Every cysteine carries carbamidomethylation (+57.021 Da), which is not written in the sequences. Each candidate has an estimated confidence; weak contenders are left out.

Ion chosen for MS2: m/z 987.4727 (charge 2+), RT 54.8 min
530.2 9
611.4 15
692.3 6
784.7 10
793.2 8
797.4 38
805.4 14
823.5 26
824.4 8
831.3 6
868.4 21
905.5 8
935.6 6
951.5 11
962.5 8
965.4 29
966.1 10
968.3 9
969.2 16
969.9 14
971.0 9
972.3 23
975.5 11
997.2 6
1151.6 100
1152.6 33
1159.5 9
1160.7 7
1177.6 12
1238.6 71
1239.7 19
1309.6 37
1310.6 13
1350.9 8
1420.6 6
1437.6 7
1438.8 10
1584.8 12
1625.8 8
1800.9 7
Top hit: LYIFQASPADAGEYVCR(me)
ID confidence: 80%
Other contenders: LYIFQASPADAGE(me)YVCR (5%)
These differ only in where the modification sits.
Fragment annotation (top candidate): 1151.6 y_10, 1238.6 y_11, 797.4 y_6, 1309.6 y_12, 1152.6 y_10 13C, 965.4 y_8-H2O, 823.5 b_7, 868.4 y_7, 1239.7 y_11 13C, 611.4 y_4, 805.4 b_7-H2O, 1310.6 y_12 13C, 1177.6 b_11, 1584.8 y_14, 1159.5 b_11-H2O, 1625.8 b_15, 824.4 b_7 13C, 793.2 y_14^2, 1437.6 y_13, 1420.6 y_13-NH3

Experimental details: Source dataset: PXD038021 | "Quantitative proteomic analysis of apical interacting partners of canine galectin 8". Taxon: Canis lupus familiaris. Conditions of this sample: treatment: GST-galectin 8 pull-down; extract: apical biotinylation and two-step affinity purification. Proteins were digested with trypsin. Instrument: LTQ Orbitrap Elite; fragmentation: CID. Expect fragment mass errors of up to 0.5 m/z.